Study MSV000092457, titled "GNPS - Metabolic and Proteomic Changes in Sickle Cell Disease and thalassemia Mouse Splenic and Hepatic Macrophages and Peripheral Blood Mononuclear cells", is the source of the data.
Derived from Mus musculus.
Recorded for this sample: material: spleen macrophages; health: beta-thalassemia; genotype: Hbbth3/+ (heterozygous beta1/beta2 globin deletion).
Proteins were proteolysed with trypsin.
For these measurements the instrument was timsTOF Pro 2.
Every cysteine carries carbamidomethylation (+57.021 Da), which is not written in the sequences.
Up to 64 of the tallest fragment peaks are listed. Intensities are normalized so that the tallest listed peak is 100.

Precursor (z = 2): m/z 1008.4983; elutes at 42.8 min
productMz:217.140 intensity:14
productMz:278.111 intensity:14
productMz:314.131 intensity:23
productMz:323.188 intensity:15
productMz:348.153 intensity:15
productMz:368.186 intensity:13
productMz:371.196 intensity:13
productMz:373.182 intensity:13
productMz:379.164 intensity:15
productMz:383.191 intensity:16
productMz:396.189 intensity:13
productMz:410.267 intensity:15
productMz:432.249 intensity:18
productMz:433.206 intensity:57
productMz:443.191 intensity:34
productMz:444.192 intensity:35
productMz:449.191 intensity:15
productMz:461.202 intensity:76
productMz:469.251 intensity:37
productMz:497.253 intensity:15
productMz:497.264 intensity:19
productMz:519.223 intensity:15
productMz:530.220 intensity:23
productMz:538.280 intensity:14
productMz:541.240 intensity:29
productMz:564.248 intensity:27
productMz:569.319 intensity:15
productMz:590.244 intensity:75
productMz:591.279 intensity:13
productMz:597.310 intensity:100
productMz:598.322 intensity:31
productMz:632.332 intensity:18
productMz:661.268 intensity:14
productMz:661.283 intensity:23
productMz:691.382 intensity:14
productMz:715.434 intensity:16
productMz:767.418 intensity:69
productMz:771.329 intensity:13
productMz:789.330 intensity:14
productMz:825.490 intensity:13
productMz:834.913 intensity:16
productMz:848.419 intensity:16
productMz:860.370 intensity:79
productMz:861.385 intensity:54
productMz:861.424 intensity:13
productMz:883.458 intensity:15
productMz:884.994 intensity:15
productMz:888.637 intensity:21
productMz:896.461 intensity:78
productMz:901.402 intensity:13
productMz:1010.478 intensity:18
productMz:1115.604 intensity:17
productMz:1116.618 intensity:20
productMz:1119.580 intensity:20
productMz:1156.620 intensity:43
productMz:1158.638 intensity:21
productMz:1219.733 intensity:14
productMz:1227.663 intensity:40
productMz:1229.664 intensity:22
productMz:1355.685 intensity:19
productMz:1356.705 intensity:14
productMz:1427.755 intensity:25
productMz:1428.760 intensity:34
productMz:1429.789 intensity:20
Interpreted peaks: {"469.25": "y_3", "597.31": "y_4", "767.42": "y_6", "896.46": "y_7", "1156.62": "y_9", "1227.66": "y_10", "1355.69": "y_11", "314.13": "b_3", "461.20": "b_4", "590.24": "b_5", "661.28": "b_6", "789.33": "b_7", "860.37": "b_8", "443.19": "b_4-H2O", "771.33": "b_7-H2O", "433.21": "a_4", "348.15": "int FEA"}
Best match: (pyro)-QTTFEAQAFLEAVQFFR (high)
Calculated mass: 2014.9789 Da | Explained intensity: 48% | From protein: Protein Niban 1 (Niban1, Q3UW53) | Residues: 204-220 | Organism: Mus musculus